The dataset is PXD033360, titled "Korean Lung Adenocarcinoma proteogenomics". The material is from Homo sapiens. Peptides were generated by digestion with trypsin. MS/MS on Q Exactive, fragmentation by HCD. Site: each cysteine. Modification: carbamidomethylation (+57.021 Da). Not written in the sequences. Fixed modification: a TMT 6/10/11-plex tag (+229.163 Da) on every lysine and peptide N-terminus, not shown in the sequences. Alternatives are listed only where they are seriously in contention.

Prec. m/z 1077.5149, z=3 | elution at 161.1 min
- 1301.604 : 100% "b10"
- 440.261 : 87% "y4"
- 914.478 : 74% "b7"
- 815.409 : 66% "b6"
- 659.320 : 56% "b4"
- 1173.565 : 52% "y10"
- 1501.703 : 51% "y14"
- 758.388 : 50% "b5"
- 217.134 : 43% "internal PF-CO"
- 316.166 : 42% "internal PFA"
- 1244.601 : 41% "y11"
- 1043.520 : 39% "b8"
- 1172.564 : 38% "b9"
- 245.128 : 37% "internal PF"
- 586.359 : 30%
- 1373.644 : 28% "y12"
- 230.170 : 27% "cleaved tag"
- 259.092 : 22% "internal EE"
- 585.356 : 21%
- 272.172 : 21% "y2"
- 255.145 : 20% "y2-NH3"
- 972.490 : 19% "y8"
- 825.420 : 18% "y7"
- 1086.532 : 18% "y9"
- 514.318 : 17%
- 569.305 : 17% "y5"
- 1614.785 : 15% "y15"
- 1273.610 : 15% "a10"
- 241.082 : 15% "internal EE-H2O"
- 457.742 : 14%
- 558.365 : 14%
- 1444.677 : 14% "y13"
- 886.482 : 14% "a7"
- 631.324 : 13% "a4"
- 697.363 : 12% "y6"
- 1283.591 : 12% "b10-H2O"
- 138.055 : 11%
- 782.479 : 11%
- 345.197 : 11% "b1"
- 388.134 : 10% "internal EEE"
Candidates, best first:
1. DQGEVGVEEEPFALGAEASNFQQEPAPR - very strong
Molecular formula: C137[13C]4H213N36[15N]O50
Precursor mass error: -4.3 ppm
Explained intensity: 90%
Cleavages seen: 21 of 27
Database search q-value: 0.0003
Source protein: Synaptopodin (SYNPO, Q8N3V7)
Measured neutral mass: 3229.523 Da